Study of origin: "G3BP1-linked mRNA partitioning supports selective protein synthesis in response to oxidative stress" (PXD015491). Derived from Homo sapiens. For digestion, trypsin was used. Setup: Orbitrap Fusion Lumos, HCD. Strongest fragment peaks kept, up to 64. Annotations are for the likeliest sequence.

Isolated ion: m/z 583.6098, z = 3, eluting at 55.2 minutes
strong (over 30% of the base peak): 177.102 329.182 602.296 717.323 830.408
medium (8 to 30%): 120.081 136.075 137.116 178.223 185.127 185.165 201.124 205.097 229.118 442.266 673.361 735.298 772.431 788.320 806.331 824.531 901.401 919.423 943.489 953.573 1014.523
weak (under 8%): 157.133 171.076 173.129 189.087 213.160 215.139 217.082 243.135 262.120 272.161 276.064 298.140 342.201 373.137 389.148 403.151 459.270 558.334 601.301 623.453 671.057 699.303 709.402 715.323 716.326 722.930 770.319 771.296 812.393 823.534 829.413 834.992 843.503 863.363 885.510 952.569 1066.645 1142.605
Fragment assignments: y1 +R[+10.0083] at 185.127; y2 +S at 272.161; y3 +G at 329.182; y4 +L at 442.266; y5 +C[+57.0215] at 602.296; y6 +D at 717.323; y7 +I at 830.408; y8 +I at 943.489; y9 +A at 1014.523; b2 +GF at 205.097; b3 +G at 262.120; b7 at 735.298; b8 +A at 806.331; b9 +I at 919.423; y7-18 at 812.393; b8-18 at 788.320; b9-18 at 901.401; a2 at 177.102; internal TD-28 at 189.087; internal ID-28 at 201.124; internal TD at 217.082; internal ID at 229.118; internal DC[+57.0215] at 276.064; internal IID at 342.201; internal DEQ at 373.137; internal IDC[+57.0215] at 389.148; immonium F at 120.081
Best match: GFGTDEQAIIDC[+57.0215]LGSR[+10.0083]
How sure: 0.99
Chemical formula: C66[13C]6H115N17[15N]4O27S; Error: +0.1 ppm; Bond coverage: 11 of 15; Protein: Annexin A11 (ANXA11, P50995)